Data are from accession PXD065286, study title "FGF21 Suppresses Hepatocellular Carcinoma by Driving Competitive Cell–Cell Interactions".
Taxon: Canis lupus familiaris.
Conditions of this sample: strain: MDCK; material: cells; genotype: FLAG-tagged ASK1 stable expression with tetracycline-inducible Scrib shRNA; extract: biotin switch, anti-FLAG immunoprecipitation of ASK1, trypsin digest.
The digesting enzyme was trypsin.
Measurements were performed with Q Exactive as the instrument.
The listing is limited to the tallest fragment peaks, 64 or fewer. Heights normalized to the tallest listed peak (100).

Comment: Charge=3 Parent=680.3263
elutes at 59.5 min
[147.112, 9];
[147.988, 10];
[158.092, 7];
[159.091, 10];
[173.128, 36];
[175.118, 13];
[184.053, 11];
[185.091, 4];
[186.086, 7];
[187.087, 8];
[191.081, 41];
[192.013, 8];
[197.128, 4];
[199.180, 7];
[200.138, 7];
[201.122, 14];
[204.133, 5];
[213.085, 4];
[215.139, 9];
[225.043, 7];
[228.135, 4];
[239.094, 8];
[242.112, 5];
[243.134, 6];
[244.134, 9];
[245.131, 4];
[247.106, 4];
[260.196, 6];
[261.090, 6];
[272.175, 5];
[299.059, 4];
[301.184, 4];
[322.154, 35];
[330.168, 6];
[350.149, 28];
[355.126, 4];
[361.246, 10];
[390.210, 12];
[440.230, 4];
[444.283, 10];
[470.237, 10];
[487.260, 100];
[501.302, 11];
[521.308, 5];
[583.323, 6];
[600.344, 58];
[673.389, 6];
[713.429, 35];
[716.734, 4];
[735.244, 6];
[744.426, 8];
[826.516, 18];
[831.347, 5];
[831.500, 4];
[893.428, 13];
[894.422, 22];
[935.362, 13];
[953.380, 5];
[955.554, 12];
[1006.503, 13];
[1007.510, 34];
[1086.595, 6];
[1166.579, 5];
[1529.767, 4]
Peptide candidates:
1. TVEYDDETMELILPSGAR - 0.99
Mods: none
Share of listed intensity explained: 48%
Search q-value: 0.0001
Neutral mass: 2037.957 Da
Order taken from the database: T1-V2, Y4-T8, S15-A17
Peak labels:
[147.112, 9] = ?;
[147.988, 10] = ?;
[158.092, 7] = y(1)-NH3;
[159.091, 10] = ?;
[173.128, 36] = a(2);
[175.118, 13] = y(1);
[184.053, 11] = ?;
[185.091, 4] = internal PS;
[186.086, 7] = ?;
[187.087, 8] = ?;
[191.081, 41] = ?;
[192.013, 8] = ?;
[197.128, 4] = ?;
[199.180, 7] = ?;
[200.138, 7] = ?;
[201.122, 14] = b(2);
[204.133, 5] = ?;
[213.085, 4] = ?;
[215.139, 9] = internal EL-CO;
[225.043, 7] = ?;
[228.135, 4] = ?;
[239.094, 8] = ?;
[242.112, 5] = internal PSG;
[243.134, 6] = internal EL;
[244.134, 9] = y(5)++;
[245.131, 4] = ?;
[247.106, 4] = ?;
[260.196, 6] = ?;
[261.090, 6] = internal ME;
[272.175, 5] = ?;
[299.059, 4] = ?;
[301.184, 4] = ?;
[322.154, 35] = ?;
[330.168, 6] = b(3);
[350.149, 28] = ?;
[355.126, 4] = ?;
[361.246, 10] = ?;
[390.210, 12] = y(4);
[440.230, 4] = ?;
[444.283, 10] = ?;
[470.237, 10] = y(5)-NH3;
[487.260, 100] = y(5);
[501.302, 11] = ?;
[521.308, 5] = ?;
[583.323, 6] = y(6)-NH3;
[600.344, 58] = y(6);
[673.389, 6] = ?;
[713.429, 35] = y(7);
[716.734, 4] = ?;
[735.244, 6] = ?;
[744.426, 8] = ?;
[826.516, 18] = y(8);
[831.347, 5] = ?;
[831.500, 4] = ?;
[893.428, 13] = ?;
[894.422, 22] = ?;
[935.362, 13] = b(8)-H2O;
[953.380, 5] = ?;
[955.554, 12] = y(9);
[1006.503, 13] = ?;
[1007.510, 34] = ?;
[1086.595, 6] = y(10);
[1166.579, 5] = ?;
[1529.767, 4] = ?